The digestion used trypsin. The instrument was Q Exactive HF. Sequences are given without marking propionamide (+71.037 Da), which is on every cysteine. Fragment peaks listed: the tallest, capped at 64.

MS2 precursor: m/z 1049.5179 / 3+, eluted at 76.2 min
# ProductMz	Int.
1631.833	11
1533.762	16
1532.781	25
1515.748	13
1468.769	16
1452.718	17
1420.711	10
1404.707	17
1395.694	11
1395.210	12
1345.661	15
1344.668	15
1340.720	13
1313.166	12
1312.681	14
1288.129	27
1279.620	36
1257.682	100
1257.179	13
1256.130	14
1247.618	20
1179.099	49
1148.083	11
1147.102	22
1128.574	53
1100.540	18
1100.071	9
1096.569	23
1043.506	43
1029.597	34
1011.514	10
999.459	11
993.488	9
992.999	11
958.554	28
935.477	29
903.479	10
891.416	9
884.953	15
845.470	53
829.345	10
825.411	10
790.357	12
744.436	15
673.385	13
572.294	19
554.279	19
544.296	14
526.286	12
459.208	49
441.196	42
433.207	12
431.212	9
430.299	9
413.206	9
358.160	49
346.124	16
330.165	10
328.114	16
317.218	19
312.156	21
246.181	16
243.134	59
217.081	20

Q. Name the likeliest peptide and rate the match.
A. LEDTLW[Dioxidation]TGLTDTHVQM[Oxidation]PMAITAENLAVK (prob. 90%)

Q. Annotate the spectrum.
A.
246.181 y2
317.218 y3
430.299 y4
673.385 y6
744.436 y7
845.470 y8
958.554 y9
1029.597 y10
1257.682 y12
1404.707 y13
1532.781 y14
1631.833 y15
884.953 y16++
935.477 y17++
992.999 y18++
1043.506 y19++
1100.071 y20++
1128.574 y21++
1179.099 y22++
1288.129 y23++
1344.668 y24++
1395.210 y25++
1452.718 y26++
243.134 b2
358.160 b3
459.208 b4
572.294 b5
790.357 b6
891.416 b7
1340.720 y13-CH4SO
1515.748 y14-NH3
903.479 y17-CH4SO++
1011.514 y19-CH4SO++
1096.569 y21-CH4SO++
1256.130 y23-CH4SO++
1279.620 y23-NH3++
1420.711 y26-CH4SO++
441.196 b4-H2O
554.279 b5-H2O
330.165 a3
431.212 a4
544.296 a5
217.081 internal-DT
328.114 internal-EDT-H2O
346.124 internal-EDT
433.207 internal-TLW[Dioxidation]

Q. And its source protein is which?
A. 3-ketoacyl-CoA thiolase, mitochondrial (ACAA2, Q3T0R7), residues 144 to 171.